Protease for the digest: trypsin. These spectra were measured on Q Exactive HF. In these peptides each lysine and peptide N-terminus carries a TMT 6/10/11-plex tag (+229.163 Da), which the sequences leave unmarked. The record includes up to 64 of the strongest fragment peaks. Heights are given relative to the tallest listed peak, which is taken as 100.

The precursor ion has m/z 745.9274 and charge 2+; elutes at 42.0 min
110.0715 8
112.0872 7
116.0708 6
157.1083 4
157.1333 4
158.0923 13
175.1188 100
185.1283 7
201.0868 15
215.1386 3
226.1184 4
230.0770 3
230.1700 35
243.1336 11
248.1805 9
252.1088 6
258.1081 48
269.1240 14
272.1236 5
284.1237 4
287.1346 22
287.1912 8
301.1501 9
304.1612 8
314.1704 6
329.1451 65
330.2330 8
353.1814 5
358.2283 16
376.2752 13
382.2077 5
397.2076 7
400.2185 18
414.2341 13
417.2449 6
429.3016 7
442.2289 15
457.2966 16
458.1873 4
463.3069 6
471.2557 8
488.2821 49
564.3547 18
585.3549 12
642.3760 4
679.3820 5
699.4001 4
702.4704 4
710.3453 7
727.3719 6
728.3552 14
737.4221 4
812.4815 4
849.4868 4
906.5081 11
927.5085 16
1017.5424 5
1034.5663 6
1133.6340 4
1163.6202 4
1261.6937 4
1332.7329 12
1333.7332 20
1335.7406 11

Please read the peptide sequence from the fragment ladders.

The precursor ion (m/z 745.9274, charge 2+) has a neutral mass of 1489.840 Da.

y series, read from the C-terminus, starting from water plus a proton (19.018):
y1 376.2752: +357.2574 = K(+229.16)
y2 463.3069: +87.0317 = S
y3 564.3547: +101.0478 = T
y4 679.3820: +115.0273 = D
y6 849.4868: +170.1048 = maybe A + V, or G + L/I; order not shown
y7 906.5081: +57.0213 = G
y8 1034.5663: +128.0582 = Q
y9 1133.6340: +99.0677 = V
What is left from the last y ion to MH+: 357.21 = maybe Q, or A + G, after taking off the terminal +229.16; order not shown

b series, read from the N-terminus, beginning at a proton (1.007):
b1 287.1912: +286.1839 = G with the terminal +229.16
b2 358.2283: +71.0371 = A
b3 457.2966: +99.0683 = V
b4 585.3549: +128.0583 = Q
b5 642.3760: +57.0211 = G
b6 699.4001: +57.0241 = G
b7 812.4815: +113.0814 = L/I
b8 927.5085: +115.0270 = D
Beyond the last b ion, up to the whole peptide (MH+, less water): 545.33 = an unresolved gap

Peptide: GAVQGGLDTSK | calculated mass: 1489.851 Da. The mass differences alone cannot distinguish L from I.

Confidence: high, 99%
Peak identities: 230.1700 intact tag | 564.3547 y3 | 358.2283 b2 | 927.5085 b8 | 457.2966 b3 | 376.2752 y1 | 585.3549 b4 | 906.5081 y7 | 330.2330 a2 | 287.1912 b1 | 429.3016 a3 | 1034.5663 y8 | 463.3069 y2 | 679.3820 y4 | 1017.5424 y8-NH3 | 699.4001 b6 | 849.4868 y6 | 812.4815 b7 | 1133.6340 y9 | 642.3760 b5 | 737.4221 precursor-NH3(2+)